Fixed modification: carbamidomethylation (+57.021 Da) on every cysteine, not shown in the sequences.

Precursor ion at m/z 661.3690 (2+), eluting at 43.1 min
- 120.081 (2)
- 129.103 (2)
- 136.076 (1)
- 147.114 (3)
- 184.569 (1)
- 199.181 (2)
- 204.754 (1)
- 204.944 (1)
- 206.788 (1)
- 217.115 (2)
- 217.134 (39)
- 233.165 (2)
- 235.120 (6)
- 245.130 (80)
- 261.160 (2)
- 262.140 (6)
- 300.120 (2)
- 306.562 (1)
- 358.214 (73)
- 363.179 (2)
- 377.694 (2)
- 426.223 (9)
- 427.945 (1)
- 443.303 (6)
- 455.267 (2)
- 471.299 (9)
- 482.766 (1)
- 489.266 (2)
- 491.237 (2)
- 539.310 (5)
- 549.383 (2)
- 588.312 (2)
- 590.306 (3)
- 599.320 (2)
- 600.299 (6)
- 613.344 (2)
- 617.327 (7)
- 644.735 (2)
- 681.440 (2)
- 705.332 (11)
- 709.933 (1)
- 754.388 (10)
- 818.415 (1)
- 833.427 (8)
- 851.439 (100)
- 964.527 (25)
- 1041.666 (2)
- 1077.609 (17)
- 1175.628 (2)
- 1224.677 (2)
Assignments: Imm-F at 120.081; y1-H2O at 129.103; y1 at 147.114; a2 at 217.134; int(FI-CO) at 233.165; int(PH) at 235.120; b2 at 245.130; int(FI) at 261.160; y2 at 262.140; b3 at 358.214; int(PHQ) at 363.179; y6(2+) at 377.694; y7(2+) at 426.223; a4 at 443.303; b4 at 471.299; y8(2+) at 482.766; y4 at 489.266; int(PHQQ) at 491.237; y9(2+) at 539.310; b10(2+) at 588.312; int(PHQQV) at 590.306; y5-H2O at 599.320; y5-NH3 at 600.299; y5 at 617.327; int(PHQQVD) at 705.332; y6 at 754.388; y7-H2O at 833.427; y7 at 851.439; y8 at 964.527; y9 at 1077.609; b10 at 1175.628; y10 at 1224.677
Proposed sequence: PFILPHQQVDK (0.99)
Elemental formula: C62H96N16O16 | Mass error: +3.3 ppm | Matched intensity: 94% | Cleavages seen: 9 of 10

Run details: The biological material was derived from Homo sapiens. Ions fragmented via HCD.